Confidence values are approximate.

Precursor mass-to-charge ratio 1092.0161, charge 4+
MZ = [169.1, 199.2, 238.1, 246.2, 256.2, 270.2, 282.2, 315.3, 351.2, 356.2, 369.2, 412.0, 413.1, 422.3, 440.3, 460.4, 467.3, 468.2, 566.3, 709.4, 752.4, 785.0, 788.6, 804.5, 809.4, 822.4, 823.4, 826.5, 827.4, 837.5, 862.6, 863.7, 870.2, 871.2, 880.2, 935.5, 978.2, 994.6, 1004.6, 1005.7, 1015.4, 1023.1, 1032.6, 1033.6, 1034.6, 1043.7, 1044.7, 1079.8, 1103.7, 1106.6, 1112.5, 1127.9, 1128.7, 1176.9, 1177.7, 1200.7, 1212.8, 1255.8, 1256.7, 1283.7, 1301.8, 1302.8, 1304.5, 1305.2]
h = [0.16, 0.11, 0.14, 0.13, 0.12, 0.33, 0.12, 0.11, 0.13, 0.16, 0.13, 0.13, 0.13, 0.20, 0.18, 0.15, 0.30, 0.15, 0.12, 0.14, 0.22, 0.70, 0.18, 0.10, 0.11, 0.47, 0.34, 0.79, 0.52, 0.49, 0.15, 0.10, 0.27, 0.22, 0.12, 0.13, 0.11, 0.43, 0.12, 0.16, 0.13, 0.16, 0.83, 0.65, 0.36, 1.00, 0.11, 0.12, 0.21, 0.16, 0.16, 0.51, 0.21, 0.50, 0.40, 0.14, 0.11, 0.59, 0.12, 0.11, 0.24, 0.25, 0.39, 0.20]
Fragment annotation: no ion series assigned
Putative peptide: not identified
Measured neutral mass: 4364.035 Da

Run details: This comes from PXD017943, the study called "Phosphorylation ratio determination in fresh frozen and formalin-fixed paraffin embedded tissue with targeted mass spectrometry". The sample originates from Homo sapiens. Conditions of this sample: material: formalin-fixed paraffin-embedded brain tissue; clinical group: glioblastoma multiforme. MS instrument: Orbitrap Fusion Lumos. Fragment tolerance: 0.5 m/z.